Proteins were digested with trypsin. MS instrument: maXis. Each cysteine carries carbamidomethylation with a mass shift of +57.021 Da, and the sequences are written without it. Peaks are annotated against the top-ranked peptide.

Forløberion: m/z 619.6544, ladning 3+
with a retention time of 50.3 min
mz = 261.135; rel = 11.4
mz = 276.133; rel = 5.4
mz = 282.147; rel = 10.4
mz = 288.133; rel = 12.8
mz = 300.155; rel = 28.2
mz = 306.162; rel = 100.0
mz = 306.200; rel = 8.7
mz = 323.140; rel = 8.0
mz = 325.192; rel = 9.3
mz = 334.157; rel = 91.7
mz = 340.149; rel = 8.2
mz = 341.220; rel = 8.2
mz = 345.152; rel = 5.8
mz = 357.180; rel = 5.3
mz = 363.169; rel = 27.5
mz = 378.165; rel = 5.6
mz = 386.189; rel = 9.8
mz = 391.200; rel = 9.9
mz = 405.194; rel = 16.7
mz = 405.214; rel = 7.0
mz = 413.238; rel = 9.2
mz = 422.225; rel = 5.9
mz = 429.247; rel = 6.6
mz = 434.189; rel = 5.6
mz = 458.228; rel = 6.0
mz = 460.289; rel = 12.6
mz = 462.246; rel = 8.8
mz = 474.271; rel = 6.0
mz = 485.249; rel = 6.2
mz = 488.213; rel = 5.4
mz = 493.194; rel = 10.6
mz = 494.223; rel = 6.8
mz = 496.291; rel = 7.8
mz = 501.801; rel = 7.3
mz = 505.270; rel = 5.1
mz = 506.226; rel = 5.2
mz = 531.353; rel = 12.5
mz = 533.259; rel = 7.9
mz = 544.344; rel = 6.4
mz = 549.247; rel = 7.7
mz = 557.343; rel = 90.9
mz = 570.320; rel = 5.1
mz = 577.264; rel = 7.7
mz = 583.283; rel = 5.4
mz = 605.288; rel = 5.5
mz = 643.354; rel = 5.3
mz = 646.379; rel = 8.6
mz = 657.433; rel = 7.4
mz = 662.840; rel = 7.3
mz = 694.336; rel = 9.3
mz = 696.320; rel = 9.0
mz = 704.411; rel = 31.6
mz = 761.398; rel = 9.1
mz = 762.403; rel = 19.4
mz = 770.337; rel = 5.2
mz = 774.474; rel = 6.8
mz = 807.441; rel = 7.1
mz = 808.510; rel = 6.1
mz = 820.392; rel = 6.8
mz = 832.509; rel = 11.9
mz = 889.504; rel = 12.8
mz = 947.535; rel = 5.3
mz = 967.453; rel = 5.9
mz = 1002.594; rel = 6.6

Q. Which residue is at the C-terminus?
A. Arginine (R)

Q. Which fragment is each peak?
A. 306.16 is a2, 334.16 is b2, 557.34 is y5, 704.41 is y6, 363.17 is internal-AQY, 762.40 is y13^2, 405.19 is b3, 460.29 is y4, 832.51 is y7, 493.19 is internal-YVDD, 391.20 is internal-QYV, 696.32 is b5, 533.26 is b4, 577.26 is b9^2, 549.25 is internal-WAQY, 458.23 is internal-VDDK, 474.27 is y8^2, 378.17 is internal-YVD, 947.54 is y8, 506.23 is internal-QYVD

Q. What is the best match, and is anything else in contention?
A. FWAQYVDDKFPTAIR (confident, 99%)
Likely also present: IGELGEGHNQFWVLDKDGLITK/4 at m/z 618.08, with 300.16 is b3, 531.35 is y5, 646.38 is y6, 774.47 is y7, 889.50 is y8, 1002.59 is y9